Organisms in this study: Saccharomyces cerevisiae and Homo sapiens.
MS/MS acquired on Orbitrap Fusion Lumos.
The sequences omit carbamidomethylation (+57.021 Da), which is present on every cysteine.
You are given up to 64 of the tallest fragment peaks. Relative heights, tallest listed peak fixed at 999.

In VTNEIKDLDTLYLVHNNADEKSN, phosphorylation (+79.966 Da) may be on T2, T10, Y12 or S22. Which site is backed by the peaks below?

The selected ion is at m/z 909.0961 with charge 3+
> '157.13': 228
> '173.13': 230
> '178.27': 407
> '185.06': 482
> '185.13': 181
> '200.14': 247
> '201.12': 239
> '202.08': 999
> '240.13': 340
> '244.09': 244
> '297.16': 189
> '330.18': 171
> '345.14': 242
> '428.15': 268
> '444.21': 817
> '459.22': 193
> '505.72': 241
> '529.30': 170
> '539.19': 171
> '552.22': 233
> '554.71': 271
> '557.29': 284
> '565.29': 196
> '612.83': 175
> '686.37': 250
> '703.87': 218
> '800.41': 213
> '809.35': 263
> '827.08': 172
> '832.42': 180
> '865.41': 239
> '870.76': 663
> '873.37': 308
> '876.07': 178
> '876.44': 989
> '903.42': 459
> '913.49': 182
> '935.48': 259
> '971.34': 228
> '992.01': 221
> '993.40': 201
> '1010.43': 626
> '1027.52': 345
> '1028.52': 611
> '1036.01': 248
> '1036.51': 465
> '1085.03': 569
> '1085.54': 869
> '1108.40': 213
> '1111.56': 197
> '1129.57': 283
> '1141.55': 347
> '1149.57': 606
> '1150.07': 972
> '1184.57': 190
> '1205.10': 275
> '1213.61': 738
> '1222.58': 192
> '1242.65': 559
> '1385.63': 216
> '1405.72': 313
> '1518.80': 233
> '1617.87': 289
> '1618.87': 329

The modification is placed on S22, which gives VTNEIKDLDTLYLVHNNADEKS[+79.9663]N. b20++ at 1149.57, b21++ at 1213.61 and b12+ at 1405.72 can be explained by S22 but not by Y12. Compatible with b20++ at 1149.57, b21++ at 1213.61 and b11+ at 1242.65: S22. Not compatible: T10. Ion evidence (b4+ at 444.21, b9+ at 1028.52 and b21++ at 1213.61) fits S22, not T2.

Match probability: 0.99
Annotation:
a2+ 173.13
b2+ 201.12
y2-H3PO4+ 202.08
int(NE) 244.09
b3-H2O+ 297.16
y3-H3PO4+ 330.18
int(TNE) 345.14
y3+ 428.15
b4+ 444.21
y4-H3PO4+ 459.22
y9-H3PO4++ 505.72
a5+ 529.30
y4-H2O+ 539.19
y9++ 554.71
b5+ 557.29
b10++ 565.29
b11-H2O++ 612.83
b7+ 800.41
y8-H3PO4+ 873.37
y22+++ 876.07
parent-H3PO4+++ 876.44
parent-NH3+++ 903.42
b8+ 913.49
y8+ 971.34
b17++ 992.01
y9-H3PO4+ 1010.43
b9+ 1028.52
y18-H3PO4++ 1036.01
y18-H3PO4++ M+1 1036.51
y9+ 1108.40
b10-H2O+ 1111.56
b10+ 1129.57
b20++ 1149.57
b20++ M+1 1150.07
b21-NH3++ 1205.10
b21++ 1213.61
y11-H3PO4+ 1222.58
b11+ 1242.65
y12-H3PO4+ 1385.63
b12+ 1405.72
b13+ 1518.80
b14+ 1617.87
b14+ M+1 1618.87